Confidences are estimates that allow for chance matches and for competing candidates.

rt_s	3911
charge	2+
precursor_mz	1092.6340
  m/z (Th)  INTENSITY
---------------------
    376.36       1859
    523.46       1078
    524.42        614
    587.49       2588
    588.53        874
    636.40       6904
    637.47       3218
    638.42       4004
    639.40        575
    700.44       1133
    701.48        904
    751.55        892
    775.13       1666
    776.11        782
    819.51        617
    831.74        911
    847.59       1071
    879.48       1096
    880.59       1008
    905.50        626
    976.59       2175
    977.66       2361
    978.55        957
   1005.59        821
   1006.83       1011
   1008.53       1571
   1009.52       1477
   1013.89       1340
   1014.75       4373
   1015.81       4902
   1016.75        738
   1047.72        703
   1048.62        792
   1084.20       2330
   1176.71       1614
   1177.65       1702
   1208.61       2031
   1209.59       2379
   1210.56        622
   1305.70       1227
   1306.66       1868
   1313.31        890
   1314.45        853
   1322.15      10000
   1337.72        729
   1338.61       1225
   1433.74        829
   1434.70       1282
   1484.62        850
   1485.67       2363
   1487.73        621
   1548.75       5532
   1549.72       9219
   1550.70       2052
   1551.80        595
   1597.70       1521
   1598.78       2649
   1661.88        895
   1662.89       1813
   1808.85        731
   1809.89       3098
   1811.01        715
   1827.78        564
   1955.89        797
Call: [+229.1629]-K[+229.1629]LFEAEEQDLFK[+229.1629]
Match confidence: secure
Could also be: none
PTMs: a TMT 6/10/11-plex tag on the N-terminus, a TMT 6/10/11-plex tag on K1 and a TMT 6/10/11-plex tag on K12 | Elemental formula: C93[13C]12H165N18[15N]3O28 | Calculated monoisotopic mass: 2183.2447 Da | Precursor mass error: +4.0 ppm | Intensity explained: 37% | Bond coverage: 11 of 11 | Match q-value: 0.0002 | Protein's organism: Mus musculus | Neutral mass: 2183.253 Da
Assigned peaks:
376.36  y1
523.46  y2
636.40  y3
751.55  y4
879.48  y5
1008.53  y6
1208.61  y8
1337.72  y9
1484.62  y10
1597.70  y11
587.49  b1
700.44  b2
847.59  b3
976.59  b4
1047.72  b5
1176.71  b6
1305.70  b7
1433.74  b8
1548.75  b9
775.13  b9²⁺
1661.88  b10
831.74  b10²⁺
1808.85  b11
819.51  a3
588.53  b1 M+1
637.47  y3 M+1

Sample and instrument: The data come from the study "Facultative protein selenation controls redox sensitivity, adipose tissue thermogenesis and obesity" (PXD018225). Origin (species): Mus musculus. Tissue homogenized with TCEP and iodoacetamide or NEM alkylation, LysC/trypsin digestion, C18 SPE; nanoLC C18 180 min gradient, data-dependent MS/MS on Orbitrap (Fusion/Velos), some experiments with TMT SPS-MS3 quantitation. Enzyme: trypsin. These are CID spectra acquired on LTQ Orbitrap Velos. The fragment scans are low resolution (about ±0.5 m/z).